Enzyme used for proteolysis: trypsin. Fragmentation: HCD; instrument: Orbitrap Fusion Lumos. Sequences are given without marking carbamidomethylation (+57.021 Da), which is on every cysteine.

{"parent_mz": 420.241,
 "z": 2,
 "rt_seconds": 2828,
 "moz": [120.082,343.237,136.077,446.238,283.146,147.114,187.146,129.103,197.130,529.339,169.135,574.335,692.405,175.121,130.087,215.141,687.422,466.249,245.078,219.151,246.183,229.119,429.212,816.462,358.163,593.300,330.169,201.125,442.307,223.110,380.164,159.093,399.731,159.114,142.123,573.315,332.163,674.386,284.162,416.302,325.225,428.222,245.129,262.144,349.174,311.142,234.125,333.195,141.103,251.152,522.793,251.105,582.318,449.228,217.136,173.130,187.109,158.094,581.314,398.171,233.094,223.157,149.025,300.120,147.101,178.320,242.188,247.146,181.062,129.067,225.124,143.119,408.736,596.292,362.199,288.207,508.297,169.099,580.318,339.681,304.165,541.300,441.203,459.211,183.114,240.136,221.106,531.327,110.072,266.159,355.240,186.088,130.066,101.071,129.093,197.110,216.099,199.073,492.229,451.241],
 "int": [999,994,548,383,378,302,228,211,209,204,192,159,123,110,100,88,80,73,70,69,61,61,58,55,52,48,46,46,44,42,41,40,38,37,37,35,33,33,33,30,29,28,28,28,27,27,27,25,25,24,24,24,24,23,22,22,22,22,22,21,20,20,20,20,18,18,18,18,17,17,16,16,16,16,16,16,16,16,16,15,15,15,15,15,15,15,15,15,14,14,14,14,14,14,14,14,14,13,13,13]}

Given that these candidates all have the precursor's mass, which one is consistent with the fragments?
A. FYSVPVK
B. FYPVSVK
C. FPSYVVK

Option A, FYSVPVK. Count of matched b and y ions: 8 for A, 5 for B and 5 for C.

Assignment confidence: 99%
Marked peaks:
imm F	120.08
y1-18	129.10
y1-17	130.09
imm Y	136.08
y1	147.11
int(SV-28)	159.11
int(SV-18)	169.10
int(VP-28)	169.14
int(SV)	187.11
int(VP)	197.13
int(YS-28)	223.11
int(YS-18)	233.09
y2	246.18
int(YS)	251.11
a2	283.15
int(SVP)	284.16
b2	311.14
y3-18	325.23
y3	343.24
b3-18	380.16
b3	398.17
y4	442.31
y5	529.34
y6-18	674.39
y6	692.41